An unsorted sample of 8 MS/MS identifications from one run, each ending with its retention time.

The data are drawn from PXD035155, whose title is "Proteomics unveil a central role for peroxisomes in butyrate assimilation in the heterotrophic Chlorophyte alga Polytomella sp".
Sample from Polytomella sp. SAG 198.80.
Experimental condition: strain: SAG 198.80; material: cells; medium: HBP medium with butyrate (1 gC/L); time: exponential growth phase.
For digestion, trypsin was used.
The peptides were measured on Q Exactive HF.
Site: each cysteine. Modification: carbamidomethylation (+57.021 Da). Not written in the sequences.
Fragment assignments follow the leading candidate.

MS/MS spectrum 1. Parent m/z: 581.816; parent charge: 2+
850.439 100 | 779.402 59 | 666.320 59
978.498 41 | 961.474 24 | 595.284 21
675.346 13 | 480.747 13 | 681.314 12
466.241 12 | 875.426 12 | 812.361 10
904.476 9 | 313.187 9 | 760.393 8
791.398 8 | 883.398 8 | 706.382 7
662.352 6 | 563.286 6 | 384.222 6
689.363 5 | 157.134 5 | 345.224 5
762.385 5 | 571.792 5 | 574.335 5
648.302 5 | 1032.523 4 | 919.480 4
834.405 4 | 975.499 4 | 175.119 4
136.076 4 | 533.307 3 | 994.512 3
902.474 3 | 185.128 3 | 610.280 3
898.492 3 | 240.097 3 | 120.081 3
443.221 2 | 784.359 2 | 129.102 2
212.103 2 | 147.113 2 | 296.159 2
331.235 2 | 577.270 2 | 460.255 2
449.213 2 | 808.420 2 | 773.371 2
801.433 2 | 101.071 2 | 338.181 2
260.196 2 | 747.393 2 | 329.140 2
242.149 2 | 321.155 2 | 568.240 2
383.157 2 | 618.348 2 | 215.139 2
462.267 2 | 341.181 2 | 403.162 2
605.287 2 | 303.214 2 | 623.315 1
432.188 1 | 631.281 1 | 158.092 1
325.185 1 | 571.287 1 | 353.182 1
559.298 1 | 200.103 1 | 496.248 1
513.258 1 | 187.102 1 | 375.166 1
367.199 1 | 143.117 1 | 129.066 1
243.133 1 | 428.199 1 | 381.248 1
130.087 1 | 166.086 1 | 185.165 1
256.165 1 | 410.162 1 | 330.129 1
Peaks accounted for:
175.119	y1
338.181	y2
466.241	y3
595.284	y4
666.320	y5
779.402	y6
850.439	y7
978.498	y8
185.128	b2
313.187	b3
384.222	b4
158.092	y1-17
321.155	y2-17
449.213	y3-17
577.270	y4-18
961.474	y8-17
480.747	y8-18^2
296.159	b3-17
367.199	b4-17
808.420	b8-17
157.134	a2
200.103	int QA
242.149	int LQ
256.165	int ALA
101.071	immonium Q
136.076	immonium Y
Best candidate: ALQALAEQYR
Reliability: 0.99
Elution time: 20.3 minutes

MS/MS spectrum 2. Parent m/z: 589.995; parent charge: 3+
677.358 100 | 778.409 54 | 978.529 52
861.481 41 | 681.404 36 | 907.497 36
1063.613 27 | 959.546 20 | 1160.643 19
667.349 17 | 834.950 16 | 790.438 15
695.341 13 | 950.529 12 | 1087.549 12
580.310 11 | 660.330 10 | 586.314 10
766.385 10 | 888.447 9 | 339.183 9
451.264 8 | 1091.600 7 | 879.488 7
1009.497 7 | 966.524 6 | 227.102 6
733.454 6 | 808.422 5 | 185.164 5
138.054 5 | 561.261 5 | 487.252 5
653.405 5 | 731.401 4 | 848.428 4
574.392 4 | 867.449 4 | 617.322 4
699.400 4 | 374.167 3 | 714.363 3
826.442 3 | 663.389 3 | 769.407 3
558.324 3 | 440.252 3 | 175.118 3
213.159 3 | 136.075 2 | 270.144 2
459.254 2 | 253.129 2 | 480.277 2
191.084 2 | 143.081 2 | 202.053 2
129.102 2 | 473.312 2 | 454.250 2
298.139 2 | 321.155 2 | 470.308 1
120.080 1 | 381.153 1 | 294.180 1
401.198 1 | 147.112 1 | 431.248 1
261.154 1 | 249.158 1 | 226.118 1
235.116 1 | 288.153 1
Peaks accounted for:
175.118	y1
451.264	y3
580.310	y4
677.358	y5
339.183	y5^2
790.438	y6
861.481	y7
431.248	y7^2
778.409	y13^2
834.950	y14^2
213.159	b2
470.308	b4
681.404	b6
907.497	b8
454.250	b8^2
978.529	b9
1091.600	b10
321.155	y2-17
660.330	y5-17
487.252	y8-17^2
769.407	y13-18^2
826.442	y14-17^2
663.389	b6-18
185.164	a2
653.405	a6
227.102	int PE
298.139	int PEA
136.075	immonium Y
Best candidate: VLTRPNPEALPEIYR
Reliability: 0.99
Elution time: 27.8 minutes

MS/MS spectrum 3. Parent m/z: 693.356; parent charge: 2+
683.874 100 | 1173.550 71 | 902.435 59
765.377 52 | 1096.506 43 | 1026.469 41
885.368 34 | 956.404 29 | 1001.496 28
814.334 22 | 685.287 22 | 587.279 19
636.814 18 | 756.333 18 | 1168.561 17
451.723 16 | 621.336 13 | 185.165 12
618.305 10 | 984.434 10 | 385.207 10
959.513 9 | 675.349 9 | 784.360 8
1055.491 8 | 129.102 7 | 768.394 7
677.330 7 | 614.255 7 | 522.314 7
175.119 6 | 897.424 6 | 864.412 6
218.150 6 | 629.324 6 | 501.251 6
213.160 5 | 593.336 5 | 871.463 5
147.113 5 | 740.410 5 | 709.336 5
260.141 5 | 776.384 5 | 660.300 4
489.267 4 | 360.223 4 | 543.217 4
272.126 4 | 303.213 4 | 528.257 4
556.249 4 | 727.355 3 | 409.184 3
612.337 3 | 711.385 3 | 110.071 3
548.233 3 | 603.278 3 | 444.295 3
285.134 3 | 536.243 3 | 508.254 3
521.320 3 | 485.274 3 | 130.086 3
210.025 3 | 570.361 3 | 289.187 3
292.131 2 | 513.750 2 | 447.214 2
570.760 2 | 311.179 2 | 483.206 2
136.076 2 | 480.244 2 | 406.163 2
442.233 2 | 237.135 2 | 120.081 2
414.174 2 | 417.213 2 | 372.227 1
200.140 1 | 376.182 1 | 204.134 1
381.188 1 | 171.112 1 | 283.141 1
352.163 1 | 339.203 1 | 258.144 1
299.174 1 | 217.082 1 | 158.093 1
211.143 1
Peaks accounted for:
147.113	y1
218.150	y2
289.187	y3
360.223	y4
489.267	y5
618.305	y6
765.377	y7
902.435	y8
451.723	y8^2
1001.496	y9
501.251	y9^2
1173.550	y11
587.279	y11^2
636.814	y12^2
213.160	b2
385.207	b4
621.336	b6
768.394	b7
513.750	b9^2
1168.561	b11
129.102	y1-18
130.086	y1-17
200.140	y2-18
185.165	a2
593.336	a6
740.410	a7
237.135	int VH
272.126	int VGD
285.134	int HF
352.163	int DVH
406.163	int FEE
409.184	int GDVH
414.174	int HFE
543.217	int HFEE
110.071	immonium H
120.081	immonium F
Best candidate: LVGDVHFEEAAAK
Reliability: 0.99
Elution time: 17.1 minutes

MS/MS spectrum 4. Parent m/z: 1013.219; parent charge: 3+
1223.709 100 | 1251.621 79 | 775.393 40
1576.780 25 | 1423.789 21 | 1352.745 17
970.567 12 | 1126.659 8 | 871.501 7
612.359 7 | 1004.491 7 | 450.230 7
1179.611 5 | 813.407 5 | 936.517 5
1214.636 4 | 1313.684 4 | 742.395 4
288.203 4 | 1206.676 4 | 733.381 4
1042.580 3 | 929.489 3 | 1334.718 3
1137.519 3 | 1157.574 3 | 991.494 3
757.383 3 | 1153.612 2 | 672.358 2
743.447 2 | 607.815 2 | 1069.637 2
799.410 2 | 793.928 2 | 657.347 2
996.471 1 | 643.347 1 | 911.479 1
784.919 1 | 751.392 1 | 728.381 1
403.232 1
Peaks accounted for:
288.203	y2
403.232	y3
743.447	y6
871.501	y7
970.567	y8
1069.637	y9
1126.659	y10
1223.709	y11
612.359	y11^2
1352.745	y12
1423.789	y13
672.358	b6
929.489	b8
1042.580	b9
1214.636	b11
607.815	b11^2
1313.684	b12
657.347	b12^2
751.392	b14^2
1206.676	y11-17
911.479	b8-18
742.395	b14-18^2
799.410	b15-17^2
Best candidate: IATKEEKELGDVSTLAEPGVVQQLVDLR
Reliability: 0.99
Elution time: 47.4 minutes

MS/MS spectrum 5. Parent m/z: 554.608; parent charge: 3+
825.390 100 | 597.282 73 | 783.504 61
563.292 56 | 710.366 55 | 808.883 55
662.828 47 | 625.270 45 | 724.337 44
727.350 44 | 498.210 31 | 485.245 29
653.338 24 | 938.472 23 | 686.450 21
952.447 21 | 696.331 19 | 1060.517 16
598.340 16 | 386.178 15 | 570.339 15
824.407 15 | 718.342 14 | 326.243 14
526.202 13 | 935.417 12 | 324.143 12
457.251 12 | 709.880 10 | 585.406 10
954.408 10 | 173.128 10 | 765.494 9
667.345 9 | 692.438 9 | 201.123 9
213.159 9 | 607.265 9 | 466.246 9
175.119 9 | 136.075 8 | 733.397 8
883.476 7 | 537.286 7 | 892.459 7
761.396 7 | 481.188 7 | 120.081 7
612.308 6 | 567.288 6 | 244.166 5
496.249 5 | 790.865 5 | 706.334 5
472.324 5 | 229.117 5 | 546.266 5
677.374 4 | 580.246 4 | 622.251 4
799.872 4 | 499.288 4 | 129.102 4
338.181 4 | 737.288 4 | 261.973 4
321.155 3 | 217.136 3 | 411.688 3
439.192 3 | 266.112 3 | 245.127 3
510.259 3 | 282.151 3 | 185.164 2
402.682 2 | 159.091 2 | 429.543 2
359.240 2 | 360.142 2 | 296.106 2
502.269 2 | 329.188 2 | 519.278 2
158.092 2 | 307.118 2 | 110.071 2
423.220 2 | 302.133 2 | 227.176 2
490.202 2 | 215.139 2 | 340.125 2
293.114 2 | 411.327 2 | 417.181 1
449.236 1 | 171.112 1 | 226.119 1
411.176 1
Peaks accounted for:
175.119	y1
338.181	y2
498.210	y3
597.282	y4
710.366	y5
825.390	y6
938.472	y7
519.278	y8^2
324.143	b2
411.176	b3
526.202	b4
625.270	b5
724.337	b6
952.447	b8
662.828	b11^2
158.092	y1-17
321.155	y2-17
481.188	y3-17
580.246	y4-17
607.265	b5-18
706.334	b6-18
185.164	int VI-28
201.123	int ID-28
213.159	int VI
229.117	int ID
302.133	int SDV
340.125	int HSD
439.192	int HSDV
110.071	immonium H
136.075	immonium Y
159.091	immonium W
Best candidate: WHSDVVIDIVCYR
Reliability: 0.99
Elution time: 39.2 minutes

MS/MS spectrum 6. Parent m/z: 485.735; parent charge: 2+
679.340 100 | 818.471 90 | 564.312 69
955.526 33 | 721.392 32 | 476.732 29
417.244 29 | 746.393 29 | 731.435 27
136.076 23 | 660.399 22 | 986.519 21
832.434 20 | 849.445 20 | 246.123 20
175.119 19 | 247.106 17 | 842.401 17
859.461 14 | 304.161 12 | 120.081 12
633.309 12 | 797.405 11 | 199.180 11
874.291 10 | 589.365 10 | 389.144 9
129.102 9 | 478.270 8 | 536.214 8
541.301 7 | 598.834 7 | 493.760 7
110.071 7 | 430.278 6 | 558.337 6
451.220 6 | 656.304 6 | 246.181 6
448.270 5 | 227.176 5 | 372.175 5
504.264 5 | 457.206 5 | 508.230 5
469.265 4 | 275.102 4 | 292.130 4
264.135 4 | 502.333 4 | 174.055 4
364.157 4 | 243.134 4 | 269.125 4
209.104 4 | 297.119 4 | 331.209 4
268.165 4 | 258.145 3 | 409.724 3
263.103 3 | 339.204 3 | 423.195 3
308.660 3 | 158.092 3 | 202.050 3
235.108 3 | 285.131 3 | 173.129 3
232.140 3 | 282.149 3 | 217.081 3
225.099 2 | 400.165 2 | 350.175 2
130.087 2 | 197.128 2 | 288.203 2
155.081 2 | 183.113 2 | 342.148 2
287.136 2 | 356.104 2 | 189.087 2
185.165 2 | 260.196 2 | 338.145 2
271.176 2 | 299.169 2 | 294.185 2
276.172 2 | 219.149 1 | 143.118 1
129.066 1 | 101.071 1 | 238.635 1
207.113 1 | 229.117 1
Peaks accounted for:
175.119	y1
304.161	y2
417.244	y3
564.312	y4
679.340	y5
842.401	y6
292.130	b2
158.092	y1-17
287.136	y2-17
275.102	b2-17
389.144	b3-18
536.214	b4-18
101.071	a1
264.135	a2
476.732	parent-18^2
120.081	immonium F
136.076	immonium Y
Best candidate: QYDFLER
Reliability: 0.99
Elution time: 24.5 minutes

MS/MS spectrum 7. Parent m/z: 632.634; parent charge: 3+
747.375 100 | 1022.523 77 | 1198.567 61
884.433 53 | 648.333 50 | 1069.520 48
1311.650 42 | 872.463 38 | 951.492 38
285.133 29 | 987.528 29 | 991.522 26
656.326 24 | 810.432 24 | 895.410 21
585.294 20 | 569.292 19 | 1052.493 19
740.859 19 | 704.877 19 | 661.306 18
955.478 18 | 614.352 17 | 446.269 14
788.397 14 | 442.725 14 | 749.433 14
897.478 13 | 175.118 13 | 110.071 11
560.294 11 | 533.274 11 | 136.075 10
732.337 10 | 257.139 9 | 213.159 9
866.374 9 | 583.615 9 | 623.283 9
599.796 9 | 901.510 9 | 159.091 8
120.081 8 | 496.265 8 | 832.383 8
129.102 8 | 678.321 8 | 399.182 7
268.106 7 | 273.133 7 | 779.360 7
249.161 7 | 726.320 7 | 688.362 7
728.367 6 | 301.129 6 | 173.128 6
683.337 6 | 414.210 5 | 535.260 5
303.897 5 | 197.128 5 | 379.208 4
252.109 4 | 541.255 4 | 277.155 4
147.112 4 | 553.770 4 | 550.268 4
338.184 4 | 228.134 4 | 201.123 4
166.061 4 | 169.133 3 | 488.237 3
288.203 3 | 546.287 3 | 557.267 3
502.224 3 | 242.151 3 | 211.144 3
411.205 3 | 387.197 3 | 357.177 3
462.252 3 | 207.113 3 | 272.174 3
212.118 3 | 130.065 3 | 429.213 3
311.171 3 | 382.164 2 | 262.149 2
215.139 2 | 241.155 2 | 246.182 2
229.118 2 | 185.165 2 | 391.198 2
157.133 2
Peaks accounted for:
175.118	y1
262.149	y2
446.269	y4
747.375	y6
884.433	y7
442.725	y7^2
955.478	y8
1069.520	y9
535.260	y9^2
1198.567	y10
599.796	y10^2
1311.650	y11
656.326	y11^2
583.615	y14^3
285.133	b2
399.182	b3
614.352	y5-18
1052.493	y9-17
740.859	y12-17^2
257.139	a2
173.128	int IS-28
201.123	int IS
252.109	int HN
273.133	int NW-28
301.129	int NW
357.177	int LEN
411.205	int WLE-18
429.213	int WLE
110.071	immonium H
120.081	immonium F
159.091	immonium W
Best candidate: FHNWLENAHDWAISR
Reliability: 0.99
Elution time: 35.6 minutes

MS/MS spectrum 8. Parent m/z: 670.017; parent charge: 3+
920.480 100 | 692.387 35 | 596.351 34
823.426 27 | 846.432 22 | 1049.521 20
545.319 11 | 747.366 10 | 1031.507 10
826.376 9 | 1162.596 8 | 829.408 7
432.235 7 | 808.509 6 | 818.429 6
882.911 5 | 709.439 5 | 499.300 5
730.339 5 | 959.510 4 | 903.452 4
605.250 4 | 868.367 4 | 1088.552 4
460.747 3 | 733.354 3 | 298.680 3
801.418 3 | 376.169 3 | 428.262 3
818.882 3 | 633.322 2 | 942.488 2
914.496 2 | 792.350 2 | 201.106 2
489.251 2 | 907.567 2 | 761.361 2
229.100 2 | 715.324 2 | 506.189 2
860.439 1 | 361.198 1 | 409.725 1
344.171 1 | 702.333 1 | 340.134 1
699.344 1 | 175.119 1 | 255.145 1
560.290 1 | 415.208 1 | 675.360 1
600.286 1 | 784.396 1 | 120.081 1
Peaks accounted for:
175.119	y1
361.198	y2
432.235	y3
545.319	y4
692.387	y5
823.426	y6
920.480	y7
460.747	y7^2
1049.521	y8
1162.596	y9
633.322	b5
747.366	b6
846.432	b7
959.510	b8
1088.552	b9
344.171	y2-17
415.208	y3-17
675.360	y5-17
903.452	y7-17
1031.507	y8-18
730.339	b6-17
829.408	b7-17
942.488	b8-17
201.106	int PM-28
229.100	int PM
376.169	int PMF
489.251	int PMFL
506.189	int DFEN
560.290	int PMFLA
120.081	immonium F
Best candidate: LKDFENVLEPMFLAWR
Reliability: 0.99
Elution time: 61.6 minutes